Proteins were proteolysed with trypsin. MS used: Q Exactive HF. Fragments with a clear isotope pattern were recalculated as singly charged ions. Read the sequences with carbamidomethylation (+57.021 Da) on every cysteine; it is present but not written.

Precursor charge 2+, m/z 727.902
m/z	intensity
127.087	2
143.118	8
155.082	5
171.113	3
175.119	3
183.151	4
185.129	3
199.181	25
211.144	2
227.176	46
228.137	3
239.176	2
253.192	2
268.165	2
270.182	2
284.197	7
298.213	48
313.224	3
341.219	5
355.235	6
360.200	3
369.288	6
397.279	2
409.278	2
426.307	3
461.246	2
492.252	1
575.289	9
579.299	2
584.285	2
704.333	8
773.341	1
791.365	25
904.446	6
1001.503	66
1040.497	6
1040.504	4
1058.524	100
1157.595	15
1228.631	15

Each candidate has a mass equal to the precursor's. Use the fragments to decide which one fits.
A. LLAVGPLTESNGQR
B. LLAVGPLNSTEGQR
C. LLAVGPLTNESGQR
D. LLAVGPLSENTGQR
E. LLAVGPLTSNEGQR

Pick D, LLAVGPLSENTGQR. Matched ions (b and y): 12 for A, 12 for B, 12 for C, 15 for D and 12 for E.

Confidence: near certain, 99%
Peak assignments:
127.087 → internal GP-CO
143.118 → internal AV-CO
155.082 → internal GP
171.113 → internal AV
175.119 → y1+
183.151 → internal PL-CO
185.129 → internal LA
199.181 → a2+
211.144 → internal PL
227.176 → b2+
228.137 → internal AVG
268.165 → internal GPL
284.197 → internal LAV
298.213 → b3+
341.219 → internal LAVG
360.200 → y3+
369.288 → a4+
397.279 → b4+
461.246 → y4+
492.252 → y9-H2O++
575.289 → y5+
579.299 → y11++
704.333 → y6+
791.365 → y7+
904.446 → y8+
1001.503 → y9+
1040.504 → y10-H2O+
1058.524 → y10+
1157.595 → y11+
1228.631 → y12+